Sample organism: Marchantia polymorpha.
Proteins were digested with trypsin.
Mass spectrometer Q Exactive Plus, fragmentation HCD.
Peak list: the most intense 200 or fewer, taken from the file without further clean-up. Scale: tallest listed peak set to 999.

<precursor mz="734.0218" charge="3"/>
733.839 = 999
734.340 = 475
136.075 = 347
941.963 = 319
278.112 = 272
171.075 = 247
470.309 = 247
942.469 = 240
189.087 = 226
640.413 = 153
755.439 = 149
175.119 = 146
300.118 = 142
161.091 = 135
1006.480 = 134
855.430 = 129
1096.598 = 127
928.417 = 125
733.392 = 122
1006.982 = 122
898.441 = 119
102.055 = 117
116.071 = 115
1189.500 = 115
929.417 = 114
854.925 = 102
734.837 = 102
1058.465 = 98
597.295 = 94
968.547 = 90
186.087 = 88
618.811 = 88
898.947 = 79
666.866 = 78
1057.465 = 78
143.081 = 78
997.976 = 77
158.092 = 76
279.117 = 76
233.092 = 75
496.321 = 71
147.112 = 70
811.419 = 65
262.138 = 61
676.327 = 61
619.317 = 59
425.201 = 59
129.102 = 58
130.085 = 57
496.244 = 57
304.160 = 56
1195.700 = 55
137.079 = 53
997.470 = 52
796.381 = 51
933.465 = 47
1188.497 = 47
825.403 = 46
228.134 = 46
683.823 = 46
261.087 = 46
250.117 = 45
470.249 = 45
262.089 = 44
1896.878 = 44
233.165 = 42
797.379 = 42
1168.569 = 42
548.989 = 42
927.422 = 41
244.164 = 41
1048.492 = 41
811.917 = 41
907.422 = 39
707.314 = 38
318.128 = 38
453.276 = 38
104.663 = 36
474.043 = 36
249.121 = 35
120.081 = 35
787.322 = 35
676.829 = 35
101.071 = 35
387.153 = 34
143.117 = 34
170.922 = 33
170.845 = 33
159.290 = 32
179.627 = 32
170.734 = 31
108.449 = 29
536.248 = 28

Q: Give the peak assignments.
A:
175.119: y1+
470.309: y4+
640.413: y6+
755.439: y7+
968.547: y9+
1096.598: y10+
1195.700: y11+
666.866: y12++
811.419: y15++
854.925: y16++
898.441: y17++
941.963: y18++
1006.480: y19++
189.087: b2+
318.128: b3+
158.092: y1-NH3+
453.276: y4-NH3+
933.465: y18-NH3++
997.470: y19-H2O++
997.976: y19-NH3++
1048.492: y20-NH3++
171.075: b2-H2O+
300.118: b3-H2O+
387.153: b4-H2O+
161.091: a2+
228.134: internal VQ
101.071: Q immonium
102.055: E immonium
811.917: y15++ iso1
855.430: y16++ iso1
898.947: y17++ iso1
942.469: y18++ iso1
1006.982: y19++ iso1

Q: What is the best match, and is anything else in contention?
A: STESSSSSDHVQNVDGLPVVR
Confidence: high, 99%
Not ruled out: n/a

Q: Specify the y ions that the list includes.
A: y1, y4, y6, y7, y9, y10, y11, y12, y15, y16, y17, y18 and y19.

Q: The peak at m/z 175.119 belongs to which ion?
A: The peak at m/z 175.119 comes from y1+, that is, the last residue (R), charge 1+.

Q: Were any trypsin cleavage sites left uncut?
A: None.

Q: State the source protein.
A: Uncharacterized protein (AXG93_1513s1000, A0A176W9S0), residues 39 to 59.